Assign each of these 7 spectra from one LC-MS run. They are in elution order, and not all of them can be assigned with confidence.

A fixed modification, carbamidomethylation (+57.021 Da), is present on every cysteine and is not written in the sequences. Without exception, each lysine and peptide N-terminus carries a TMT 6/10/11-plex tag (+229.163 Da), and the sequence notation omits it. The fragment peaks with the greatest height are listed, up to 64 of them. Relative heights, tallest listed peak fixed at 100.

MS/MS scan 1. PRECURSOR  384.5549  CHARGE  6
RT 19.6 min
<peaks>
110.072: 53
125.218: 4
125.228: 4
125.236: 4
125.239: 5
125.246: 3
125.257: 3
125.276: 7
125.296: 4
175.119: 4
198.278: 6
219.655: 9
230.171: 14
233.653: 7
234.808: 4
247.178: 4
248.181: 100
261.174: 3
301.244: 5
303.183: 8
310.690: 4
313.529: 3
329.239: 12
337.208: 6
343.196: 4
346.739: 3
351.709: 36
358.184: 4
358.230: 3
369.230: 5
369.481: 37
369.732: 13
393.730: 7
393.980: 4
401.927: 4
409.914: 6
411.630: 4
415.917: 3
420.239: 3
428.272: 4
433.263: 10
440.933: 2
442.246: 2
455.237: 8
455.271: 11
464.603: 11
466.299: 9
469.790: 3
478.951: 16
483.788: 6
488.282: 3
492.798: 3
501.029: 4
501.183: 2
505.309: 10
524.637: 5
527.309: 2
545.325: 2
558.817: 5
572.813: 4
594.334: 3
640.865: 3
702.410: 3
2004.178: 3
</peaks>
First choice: unknown

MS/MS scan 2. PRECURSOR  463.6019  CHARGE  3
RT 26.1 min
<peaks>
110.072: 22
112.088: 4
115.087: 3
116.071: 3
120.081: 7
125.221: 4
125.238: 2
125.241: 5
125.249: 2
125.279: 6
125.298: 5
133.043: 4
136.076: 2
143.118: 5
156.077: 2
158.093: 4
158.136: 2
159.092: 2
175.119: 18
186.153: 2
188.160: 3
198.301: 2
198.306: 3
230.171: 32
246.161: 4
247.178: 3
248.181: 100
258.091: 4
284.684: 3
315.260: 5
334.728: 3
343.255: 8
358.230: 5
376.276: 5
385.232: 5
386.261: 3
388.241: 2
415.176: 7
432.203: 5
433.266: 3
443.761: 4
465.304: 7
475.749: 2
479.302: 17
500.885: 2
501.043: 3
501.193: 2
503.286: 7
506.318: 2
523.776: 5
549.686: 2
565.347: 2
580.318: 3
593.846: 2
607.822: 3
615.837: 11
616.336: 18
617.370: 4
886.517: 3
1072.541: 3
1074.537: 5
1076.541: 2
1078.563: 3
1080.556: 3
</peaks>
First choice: LCPKPCR, 40%
Fragment matches: [(112.088, "Imm-R-NH3"), (133.043, "Imm-C(cam)"), (158.093, "y1-NH3"), (175.119, "y1"), (230.171, "intact tag"), (315.260, "a1"), (343.255, "b1"), (415.176, "y3-NH3"), (432.203, "y3"), (443.761, "y5++"), (479.302, "b4++"), (503.286, "b2"), (523.776, "y6++"), (886.517, "y5")]

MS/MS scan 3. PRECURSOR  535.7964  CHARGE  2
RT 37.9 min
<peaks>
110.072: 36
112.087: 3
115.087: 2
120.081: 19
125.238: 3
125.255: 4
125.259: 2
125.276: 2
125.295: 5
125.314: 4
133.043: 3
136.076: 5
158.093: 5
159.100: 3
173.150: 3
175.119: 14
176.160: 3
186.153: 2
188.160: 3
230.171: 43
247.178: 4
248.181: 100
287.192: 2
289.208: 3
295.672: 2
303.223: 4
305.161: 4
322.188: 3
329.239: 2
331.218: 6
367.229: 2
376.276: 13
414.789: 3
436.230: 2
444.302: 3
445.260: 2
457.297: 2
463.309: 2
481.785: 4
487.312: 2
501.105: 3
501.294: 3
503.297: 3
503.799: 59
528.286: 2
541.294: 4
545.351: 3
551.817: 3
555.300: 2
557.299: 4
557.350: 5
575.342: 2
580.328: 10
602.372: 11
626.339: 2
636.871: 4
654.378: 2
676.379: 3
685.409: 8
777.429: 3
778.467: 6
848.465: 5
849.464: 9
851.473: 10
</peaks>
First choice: TLTGM[+15.9949]FR, 85%
Calculated monoisotopic mass: 1069.5793 Da; Mass error: -1.0 ppm; Backbone bonds with an ion: 6 of 6
Fragment matches: [(112.087, "Imm-R-NH3"), (120.081, "Imm-F"), (158.093, "y1-NH3"), (175.119, "y1"), (230.171, "intact tag"), (303.223, "a1"), (305.161, "y2-NH3"), (322.188, "y2"), (331.218, "b1"), (444.302, "b2"), (503.799, "precursor-CH4SO++"), (545.351, "b3"), (602.372, "b4"), (676.379, "y6-CH4SO"), (685.409, "b5-CH4SO")]

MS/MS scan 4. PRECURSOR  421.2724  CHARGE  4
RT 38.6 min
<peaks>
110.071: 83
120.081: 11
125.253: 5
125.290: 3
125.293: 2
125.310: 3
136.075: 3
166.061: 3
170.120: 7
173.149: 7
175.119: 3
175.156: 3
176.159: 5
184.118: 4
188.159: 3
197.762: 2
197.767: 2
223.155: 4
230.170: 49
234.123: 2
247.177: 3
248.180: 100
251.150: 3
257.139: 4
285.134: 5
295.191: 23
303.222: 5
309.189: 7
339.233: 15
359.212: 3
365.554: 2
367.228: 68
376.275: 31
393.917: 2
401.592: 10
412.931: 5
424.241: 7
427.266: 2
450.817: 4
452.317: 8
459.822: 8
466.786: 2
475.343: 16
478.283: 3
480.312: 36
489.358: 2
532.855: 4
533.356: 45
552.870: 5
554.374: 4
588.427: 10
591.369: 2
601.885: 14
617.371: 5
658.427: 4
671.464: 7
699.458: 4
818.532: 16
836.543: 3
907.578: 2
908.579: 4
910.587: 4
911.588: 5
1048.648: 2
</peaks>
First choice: no peptide assigned

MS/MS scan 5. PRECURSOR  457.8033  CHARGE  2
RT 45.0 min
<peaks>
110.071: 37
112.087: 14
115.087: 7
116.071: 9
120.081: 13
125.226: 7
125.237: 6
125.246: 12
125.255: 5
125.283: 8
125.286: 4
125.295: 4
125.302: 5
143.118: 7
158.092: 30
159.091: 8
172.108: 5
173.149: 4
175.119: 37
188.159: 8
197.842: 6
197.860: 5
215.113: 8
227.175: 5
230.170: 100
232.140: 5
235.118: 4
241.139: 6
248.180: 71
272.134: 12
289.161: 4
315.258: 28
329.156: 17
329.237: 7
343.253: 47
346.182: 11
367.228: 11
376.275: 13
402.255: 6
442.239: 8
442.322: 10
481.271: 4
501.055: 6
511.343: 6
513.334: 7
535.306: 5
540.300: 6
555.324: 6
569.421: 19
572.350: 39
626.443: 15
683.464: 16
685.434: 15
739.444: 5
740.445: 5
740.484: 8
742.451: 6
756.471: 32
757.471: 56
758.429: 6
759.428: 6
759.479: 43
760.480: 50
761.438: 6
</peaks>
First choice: ILLGGGR, 65%
Fragment matches: [(112.087, "Imm-R-NH3"), (158.092, "y1-NH3"), (175.119, "y1"), (215.113, "y2-NH3"), (230.170, "intact tag"), (232.140, "y2"), (272.134, "y3-NH3"), (289.161, "y3"), (315.258, "a1"), (329.156, "y4-NH3"), (343.253, "b1"), (346.182, "y4"), (442.239, "y5-NH3"), (555.324, "y6-NH3"), (569.421, "b3"), (572.350, "y6"), (626.443, "b4"), (683.464, "b5"), (740.484, "b6")]

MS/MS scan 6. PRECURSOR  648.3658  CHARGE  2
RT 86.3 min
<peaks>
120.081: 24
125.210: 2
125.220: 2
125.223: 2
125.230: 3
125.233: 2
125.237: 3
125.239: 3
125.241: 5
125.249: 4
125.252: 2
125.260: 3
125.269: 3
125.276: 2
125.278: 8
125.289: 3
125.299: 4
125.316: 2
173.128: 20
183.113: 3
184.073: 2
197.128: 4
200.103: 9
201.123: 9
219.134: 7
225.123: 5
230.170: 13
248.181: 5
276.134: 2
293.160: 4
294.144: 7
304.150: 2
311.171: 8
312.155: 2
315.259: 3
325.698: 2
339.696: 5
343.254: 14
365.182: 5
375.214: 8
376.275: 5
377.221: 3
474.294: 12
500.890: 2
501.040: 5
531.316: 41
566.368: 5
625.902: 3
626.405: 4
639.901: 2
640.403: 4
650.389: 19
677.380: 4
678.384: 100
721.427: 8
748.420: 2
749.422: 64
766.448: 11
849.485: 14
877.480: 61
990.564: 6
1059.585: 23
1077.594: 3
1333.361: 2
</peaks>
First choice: LMGFAQLSIS, 98%
Calculated monoisotopic mass: 1294.7158 Da; Mass error: +1.0 ppm; Backbone bonds with an ion: 8 of 9
Fragment matches: [(120.081, "Imm-F"), (200.103, "int AQ"), (201.123, "y2-H2O"), (219.134, "y2"), (230.170, "intact tag"), (276.134, "int GFA"), (315.259, "a1"), (343.254, "b1"), (474.294, "b2"), (531.316, "b3"), (650.389, "a4"), (678.384, "b4"), (721.427, "a5"), (749.422, "b5"), (849.485, "a6"), (877.480, "b6"), (990.564, "b7"), (1059.585, "b8-H2O"), (1077.594, "b8")]

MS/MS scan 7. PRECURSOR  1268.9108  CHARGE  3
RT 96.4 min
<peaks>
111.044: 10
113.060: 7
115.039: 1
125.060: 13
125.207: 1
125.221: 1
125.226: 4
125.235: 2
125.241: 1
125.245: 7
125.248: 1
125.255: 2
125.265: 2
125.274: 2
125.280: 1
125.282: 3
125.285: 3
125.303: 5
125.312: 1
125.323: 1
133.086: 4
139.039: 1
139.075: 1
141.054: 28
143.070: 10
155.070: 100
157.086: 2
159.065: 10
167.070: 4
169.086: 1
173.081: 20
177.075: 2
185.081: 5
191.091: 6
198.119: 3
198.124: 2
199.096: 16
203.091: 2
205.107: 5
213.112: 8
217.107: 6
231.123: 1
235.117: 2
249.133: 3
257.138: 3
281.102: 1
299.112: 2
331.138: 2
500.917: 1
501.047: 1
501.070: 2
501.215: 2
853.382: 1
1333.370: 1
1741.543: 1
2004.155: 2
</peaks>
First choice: not identified

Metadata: The biological material was derived from Gadus morhua. Recorded for this sample: material: liver. enzyme=trypsin. Tandem mass spectra were obtained on Q Exactive by means of HCD fragmentation.